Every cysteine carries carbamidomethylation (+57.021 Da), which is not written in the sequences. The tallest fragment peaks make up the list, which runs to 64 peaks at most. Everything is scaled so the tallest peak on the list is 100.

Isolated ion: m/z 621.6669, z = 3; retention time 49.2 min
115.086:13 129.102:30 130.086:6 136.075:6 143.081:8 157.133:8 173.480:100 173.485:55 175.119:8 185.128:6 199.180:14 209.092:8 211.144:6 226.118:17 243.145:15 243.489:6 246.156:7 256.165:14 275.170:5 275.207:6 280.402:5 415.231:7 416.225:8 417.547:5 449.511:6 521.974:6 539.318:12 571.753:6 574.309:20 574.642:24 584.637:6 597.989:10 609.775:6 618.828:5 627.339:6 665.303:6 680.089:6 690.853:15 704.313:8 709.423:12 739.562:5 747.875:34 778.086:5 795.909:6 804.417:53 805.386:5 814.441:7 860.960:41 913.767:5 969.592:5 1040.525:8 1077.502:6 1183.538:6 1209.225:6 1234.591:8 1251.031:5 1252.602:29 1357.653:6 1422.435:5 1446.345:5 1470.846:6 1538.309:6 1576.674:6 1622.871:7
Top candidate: AAILNKPDSDEGLTYKK, 0.99
Formula: C82H135N21O28
Calculated monoisotopic mass: 1861.9785 Da
Precursor mass error: +0.2 ppm
Source protein: Phosphoribosylformylglycinamidine cyclo-ligase (CHLRE_07g318750v5, A8I6R4)
Protein positions: 39-55
Neutral mass: 1861.979 Da
Termini: one end was not made by the enzyme
Order not shown by the fragments: P7-D8, S9-E11, G12-L13, T14-Y15
Ions assigned: 275.207 [y2+], 539.318 [y4+], 709.423 [y6+], 1040.525 [y9+], 1252.602 [y11+], 690.853 [y12++], 747.875 [y13++], 804.417 [y14++], 860.960 [y15++], 574.309 [y15+++], 597.989 [y16+++], 143.081 [b2+], 256.165 [b3+], 129.102 [y1-H2O+], 130.086 [y1-NH3+], 1234.591 [y11-H2O+], 795.909 [y14-NH3++], 115.086 [a2+], 136.075 [imm(Y)], 574.642 [y15+++ iso1]

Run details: Sample from Chlamydomonas reinhardtii. Conditions of this sample: material: soluble secretome of mating gametes; extract: SDS-PAGE gel slice, tryptic digest. Digest: trypsin. Mass spectrometer: Orbitrap Fusion. Fragmentation method: HCD.